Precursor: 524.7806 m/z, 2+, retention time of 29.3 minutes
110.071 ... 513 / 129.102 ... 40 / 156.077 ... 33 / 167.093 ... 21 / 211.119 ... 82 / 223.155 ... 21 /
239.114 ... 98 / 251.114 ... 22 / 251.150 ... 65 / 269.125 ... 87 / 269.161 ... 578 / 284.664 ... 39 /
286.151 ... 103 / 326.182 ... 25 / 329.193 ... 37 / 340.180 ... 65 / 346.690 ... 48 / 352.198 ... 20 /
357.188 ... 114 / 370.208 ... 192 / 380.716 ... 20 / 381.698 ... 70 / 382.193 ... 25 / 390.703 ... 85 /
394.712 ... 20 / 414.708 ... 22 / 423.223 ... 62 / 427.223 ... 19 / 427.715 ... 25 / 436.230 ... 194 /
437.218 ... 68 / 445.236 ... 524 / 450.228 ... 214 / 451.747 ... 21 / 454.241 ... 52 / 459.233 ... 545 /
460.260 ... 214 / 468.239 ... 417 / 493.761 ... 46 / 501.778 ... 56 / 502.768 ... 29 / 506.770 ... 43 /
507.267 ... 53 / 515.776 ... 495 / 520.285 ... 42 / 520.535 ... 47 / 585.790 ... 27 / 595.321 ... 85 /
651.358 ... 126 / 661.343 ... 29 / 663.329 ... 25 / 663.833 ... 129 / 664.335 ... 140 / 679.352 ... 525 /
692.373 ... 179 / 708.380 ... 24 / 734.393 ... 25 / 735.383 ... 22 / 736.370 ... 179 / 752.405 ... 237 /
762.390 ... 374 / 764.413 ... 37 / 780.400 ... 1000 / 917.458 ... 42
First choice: ERAPPQTHL (0.99)
Modifications: none | Elemental formula: C45H73N15O14 | Calculated mass: 1047.5461 Da | Precursor mass error: +0.5 ppm | Matched intensity: 75% | Protein: Large proline-rich protein BAG6 (BAG6, P46379) | Protein's organism: Homo sapiens | Measured neutral mass: 1047.547 Da
What each peak is:
y2: 269.161
y3: 370.208
y5: 595.321
y6: 692.373
y6^2+: 346.690
y8^2+: 460.260
b2: 286.151
b3: 357.188
b4: 454.241
b6: 679.352
b6^2+: 340.180
b7: 780.400
b7^2+: 390.703
b8: 917.458
b8^2+: 459.233
y2-H2O: 251.150
y3-H2O: 352.198
y8-NH3^2+: 451.747
b2-NH3: 269.125
b4-H2O: 436.230
b4-NH3: 437.218
b6-H2O: 661.343
b7-H2O: 762.390
b7-H2O^2+: 381.698
b7-NH3^2+: 382.193
b8-H2O^2+: 450.228
a3: 329.193
a6: 651.358
a7: 752.405
parent-H2O^2+: 515.776
int(TH-CO): 211.119
int(TH): 239.114
imm(H): 110.071

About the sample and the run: In terms of species, the sample is from Homo sapiens. HLA-I immunoprecipitation from isolated hepatocytes; peptides eluted with 0.15% TFA, 10 kDa filtered, C18/HLB desalted; nanoLC (50 cm C18, 2 h gradient) on Orbitrap Fusion Lumos, positive mode, DDA with HCD fragmentation. Sample details: extract: HLA-I bound peptides (immunoprecipitation). Peptides analyzed as is, no protease digest. MS2 spectra: HCD, acquired on Orbitrap Fusion Lumos.